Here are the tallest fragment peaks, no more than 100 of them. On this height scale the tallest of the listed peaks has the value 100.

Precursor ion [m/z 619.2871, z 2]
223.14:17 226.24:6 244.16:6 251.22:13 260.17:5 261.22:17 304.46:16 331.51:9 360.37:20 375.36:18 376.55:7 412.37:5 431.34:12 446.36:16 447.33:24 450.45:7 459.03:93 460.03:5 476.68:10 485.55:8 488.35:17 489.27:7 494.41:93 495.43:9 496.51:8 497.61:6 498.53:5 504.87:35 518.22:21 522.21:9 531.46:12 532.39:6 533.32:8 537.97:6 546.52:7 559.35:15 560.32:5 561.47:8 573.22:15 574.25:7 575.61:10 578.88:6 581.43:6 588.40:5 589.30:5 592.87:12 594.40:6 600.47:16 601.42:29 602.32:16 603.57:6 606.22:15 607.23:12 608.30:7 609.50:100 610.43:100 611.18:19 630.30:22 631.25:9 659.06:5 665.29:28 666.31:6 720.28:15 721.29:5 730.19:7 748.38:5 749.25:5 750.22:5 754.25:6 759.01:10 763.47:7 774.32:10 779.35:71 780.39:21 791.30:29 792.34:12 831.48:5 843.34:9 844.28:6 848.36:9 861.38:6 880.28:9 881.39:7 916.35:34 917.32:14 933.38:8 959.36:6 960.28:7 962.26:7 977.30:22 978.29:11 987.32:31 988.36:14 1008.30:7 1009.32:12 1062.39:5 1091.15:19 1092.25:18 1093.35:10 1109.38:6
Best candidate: SYAHNFAWNK
Estimated confidence: 0.90
Could also be: none in contention
Calculated monoisotopic mass: 1236.5676 Da; Precursor error: -6.4 ppm; Share of listed intensity explained: 42%; Protein: NADH dehydrogenase [ubiquinone] iron-sulfur protein 4, mitochondrial (BEMITA_LOCUS2985, A0A9P0A5F4); Position in protein: 169-178; Protein's organism: Bemisia tabaci; Neutral mass: 1236.560 Da; Stretches of unproven order: S1-Y2, N9-K10
Fragment ions: 261.22 [y2], 447.33 [y3], 518.22 [y4], 665.29 [y5], 779.35 [y6], 916.35 [y7], 987.32 [y8], 494.41 [y8^2+], 251.22 [b2], 573.22 [b5], 720.28 [b6], 791.30 [b7], 977.30 [b8], 244.16 [y2-NH3], 774.32 [b7-NH3], 959.36 [b8-H2O], 960.28 [b8-NH3], 223.14 [a2], 459.03 [b4 or y7^2+], 574.25 [b5 isotope], 666.31 [y5 isotope], 721.29 [b6 isotope], 780.39 [y6 isotope], 792.34 [b7 isotope], 917.32 [y7 isotope], 978.29 [b8 isotope], 988.36 [y8 isotope]

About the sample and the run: Origin (species): Bemisia tabaci. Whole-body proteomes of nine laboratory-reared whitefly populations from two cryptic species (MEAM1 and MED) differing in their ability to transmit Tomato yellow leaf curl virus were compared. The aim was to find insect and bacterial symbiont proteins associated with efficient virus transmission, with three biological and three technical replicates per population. The sample: material: whole adult insects; medium: cotton seedlings. Peptides were generated by digestion with trypsin. The experiment used LTQ Orbitrap Velos as its mass spectrometer. The fragment scans are low resolution (about ±0.5 m/z).